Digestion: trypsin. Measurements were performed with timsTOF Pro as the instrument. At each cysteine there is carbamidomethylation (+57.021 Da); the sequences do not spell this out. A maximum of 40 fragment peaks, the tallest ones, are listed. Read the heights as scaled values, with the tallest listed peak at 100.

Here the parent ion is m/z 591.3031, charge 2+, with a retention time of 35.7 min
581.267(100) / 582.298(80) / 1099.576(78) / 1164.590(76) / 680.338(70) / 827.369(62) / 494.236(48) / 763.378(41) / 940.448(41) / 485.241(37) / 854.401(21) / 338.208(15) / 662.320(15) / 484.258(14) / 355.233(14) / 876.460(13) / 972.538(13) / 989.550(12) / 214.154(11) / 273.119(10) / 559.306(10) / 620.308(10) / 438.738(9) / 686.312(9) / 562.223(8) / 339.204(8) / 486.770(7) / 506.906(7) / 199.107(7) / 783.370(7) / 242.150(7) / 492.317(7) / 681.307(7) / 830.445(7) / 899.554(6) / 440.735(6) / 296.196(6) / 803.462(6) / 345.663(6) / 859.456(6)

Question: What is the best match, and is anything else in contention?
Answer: QLLM[Oxidation]VSGFDR
Estimated confidence: 99%
Alternative assignments: -

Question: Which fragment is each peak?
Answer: 214.15 -> a2+, 242.15 -> b2+, 273.12 -> y2-NH3+, 338.21 -> b3-NH3+, 355.23 -> b3+, 484.26 -> b4-H2O+, 485.24 -> b4-NH3+, 494.24 -> y4+, 559.31 -> precursor-CH4SO++, 581.27 -> y5+, 582.30 -> precursor-H2O++, 662.32 -> y6-H2O+, 680.34 -> y6+, 827.37 -> y7+, 876.46 -> y8-CH4SO+, 940.45 -> y8+

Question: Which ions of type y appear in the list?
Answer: y4, y5, y6, y7 and y8.